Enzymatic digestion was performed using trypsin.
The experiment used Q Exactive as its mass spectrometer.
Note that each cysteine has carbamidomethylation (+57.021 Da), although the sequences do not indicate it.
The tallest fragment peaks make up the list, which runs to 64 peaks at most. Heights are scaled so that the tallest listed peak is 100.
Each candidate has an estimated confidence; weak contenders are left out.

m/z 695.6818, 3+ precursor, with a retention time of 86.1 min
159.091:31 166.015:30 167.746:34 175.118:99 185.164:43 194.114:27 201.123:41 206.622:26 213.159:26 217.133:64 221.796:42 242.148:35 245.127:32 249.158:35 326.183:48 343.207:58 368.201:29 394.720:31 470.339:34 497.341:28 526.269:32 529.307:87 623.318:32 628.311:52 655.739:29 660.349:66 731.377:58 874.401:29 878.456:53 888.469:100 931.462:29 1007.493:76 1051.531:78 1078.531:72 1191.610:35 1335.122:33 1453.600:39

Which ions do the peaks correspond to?
175.118 -> y1 +R | 343.207 -> y3 +PA | 529.307 -> y5 +SV | 660.349 -> y6 +M | 731.377 -> y7 +A | 878.456 -> y8 +F | 1191.610 -> y11 +LAE | 245.127 -> b2 +FP | 1007.493 -> b8 | 1078.531 -> b9 +A | 326.183 -> y3-17 | 217.133 -> a2

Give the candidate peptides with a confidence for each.
- FPFLDHHLAEFAMSVPAR (confidence 0.99)

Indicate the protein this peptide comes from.
asparagine synthase (glutamine-hydrolyzing) (NITMOv2_3390, A0A0K2GGN6), residues 502 to 519.

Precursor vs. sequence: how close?
Calculation gives m/z 695.6840, hence an error of -3.2 ppm.

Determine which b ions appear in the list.
b2, b8 and b9.

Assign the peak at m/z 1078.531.
At m/z 1078.531 the ion is b9, which denotes the first 9 residues (FPFLDHHLA), charge 1+.